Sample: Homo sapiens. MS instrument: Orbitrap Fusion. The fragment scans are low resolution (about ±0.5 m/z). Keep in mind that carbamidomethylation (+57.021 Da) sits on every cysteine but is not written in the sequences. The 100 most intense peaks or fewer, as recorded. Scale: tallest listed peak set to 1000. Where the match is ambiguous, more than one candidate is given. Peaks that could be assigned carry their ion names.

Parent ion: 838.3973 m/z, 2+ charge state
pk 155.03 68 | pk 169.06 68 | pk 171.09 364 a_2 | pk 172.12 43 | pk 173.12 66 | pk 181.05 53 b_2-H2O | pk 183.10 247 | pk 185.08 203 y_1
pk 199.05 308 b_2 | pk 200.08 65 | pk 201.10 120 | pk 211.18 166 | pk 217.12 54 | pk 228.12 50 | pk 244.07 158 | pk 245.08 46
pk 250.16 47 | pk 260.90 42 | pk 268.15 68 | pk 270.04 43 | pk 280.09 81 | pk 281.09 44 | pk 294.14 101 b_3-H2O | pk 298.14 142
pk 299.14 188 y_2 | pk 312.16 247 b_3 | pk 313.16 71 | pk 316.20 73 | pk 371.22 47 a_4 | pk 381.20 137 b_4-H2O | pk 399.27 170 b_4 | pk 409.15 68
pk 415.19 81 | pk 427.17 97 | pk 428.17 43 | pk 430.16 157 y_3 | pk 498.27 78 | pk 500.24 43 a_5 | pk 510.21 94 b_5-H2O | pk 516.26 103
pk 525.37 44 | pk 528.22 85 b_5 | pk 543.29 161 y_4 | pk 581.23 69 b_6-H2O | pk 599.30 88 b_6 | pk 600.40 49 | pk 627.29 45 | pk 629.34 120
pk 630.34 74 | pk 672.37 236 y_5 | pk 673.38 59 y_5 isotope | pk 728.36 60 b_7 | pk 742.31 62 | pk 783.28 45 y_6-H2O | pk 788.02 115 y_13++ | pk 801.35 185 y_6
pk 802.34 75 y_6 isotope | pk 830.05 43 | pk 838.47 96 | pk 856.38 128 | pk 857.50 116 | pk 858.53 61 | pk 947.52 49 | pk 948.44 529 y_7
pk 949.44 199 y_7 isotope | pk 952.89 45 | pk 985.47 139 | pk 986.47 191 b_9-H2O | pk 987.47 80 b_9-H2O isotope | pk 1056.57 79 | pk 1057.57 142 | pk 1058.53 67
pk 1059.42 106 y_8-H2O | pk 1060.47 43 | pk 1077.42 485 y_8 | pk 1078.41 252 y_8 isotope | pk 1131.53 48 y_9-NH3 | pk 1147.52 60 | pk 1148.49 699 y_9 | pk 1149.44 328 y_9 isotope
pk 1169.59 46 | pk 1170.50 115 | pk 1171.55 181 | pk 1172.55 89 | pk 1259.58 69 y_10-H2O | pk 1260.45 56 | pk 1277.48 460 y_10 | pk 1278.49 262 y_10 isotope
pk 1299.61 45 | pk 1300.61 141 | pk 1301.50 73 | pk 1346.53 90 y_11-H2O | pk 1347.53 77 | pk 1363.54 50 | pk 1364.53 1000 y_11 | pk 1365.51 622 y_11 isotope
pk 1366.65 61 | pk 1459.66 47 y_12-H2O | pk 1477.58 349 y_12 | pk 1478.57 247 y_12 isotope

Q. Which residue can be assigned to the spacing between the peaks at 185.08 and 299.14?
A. The gap amounts to 114.06; the matching residue is asparagine (N) at residue mass 114.04.

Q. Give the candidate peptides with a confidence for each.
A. TPLSEAEFEEIMNR(+10.01) (99%)